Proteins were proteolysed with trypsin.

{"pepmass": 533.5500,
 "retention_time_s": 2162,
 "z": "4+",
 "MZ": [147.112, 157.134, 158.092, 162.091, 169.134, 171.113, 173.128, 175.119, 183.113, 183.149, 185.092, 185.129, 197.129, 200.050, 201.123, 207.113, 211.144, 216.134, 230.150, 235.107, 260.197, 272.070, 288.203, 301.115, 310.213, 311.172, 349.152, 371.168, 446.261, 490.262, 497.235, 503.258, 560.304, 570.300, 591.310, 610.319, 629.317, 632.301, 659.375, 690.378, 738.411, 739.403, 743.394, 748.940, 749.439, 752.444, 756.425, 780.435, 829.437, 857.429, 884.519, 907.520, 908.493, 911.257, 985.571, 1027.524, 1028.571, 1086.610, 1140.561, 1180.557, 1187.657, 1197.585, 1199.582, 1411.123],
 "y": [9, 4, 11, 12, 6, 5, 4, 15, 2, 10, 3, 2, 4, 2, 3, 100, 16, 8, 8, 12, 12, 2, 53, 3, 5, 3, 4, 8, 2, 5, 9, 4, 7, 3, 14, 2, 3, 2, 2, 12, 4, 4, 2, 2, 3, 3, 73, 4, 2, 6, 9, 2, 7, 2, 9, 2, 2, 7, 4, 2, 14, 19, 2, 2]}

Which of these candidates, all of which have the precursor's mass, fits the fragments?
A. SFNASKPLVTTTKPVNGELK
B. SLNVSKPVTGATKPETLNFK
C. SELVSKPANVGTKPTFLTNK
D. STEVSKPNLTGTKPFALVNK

SFNASKPLVTTTKPVNGELK, listed as A.

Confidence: high
Ion assignments: 147.112 -> y1; 169.134 -> internal PV-CO; 173.128 -> internal VT-CO; 183.113 -> internal VT-H2O; 183.149 -> internal PL-CO; 197.129 -> internal PV; 201.123 -> internal VT; 207.113 -> a2; 211.144 -> internal PL; 216.134 -> internal SK; 230.150 -> internal TK; 235.107 -> b2; 260.197 -> y2; 301.115 -> internal NGE; 310.213 -> internal PLV; 311.172 -> internal PVN; 349.152 -> b3; 446.261 -> y4; 497.235 -> internal PVNGE; 560.304 -> y5; 610.319 -> internal PVNGEL; 659.375 -> y6; 738.411 -> y7-H2O; 739.403 -> y7-NH3; 748.940 -> y14++; 756.425 -> y7; 884.519 -> y8; 985.571 -> y9; 1086.610 -> y10; 1187.657 -> y11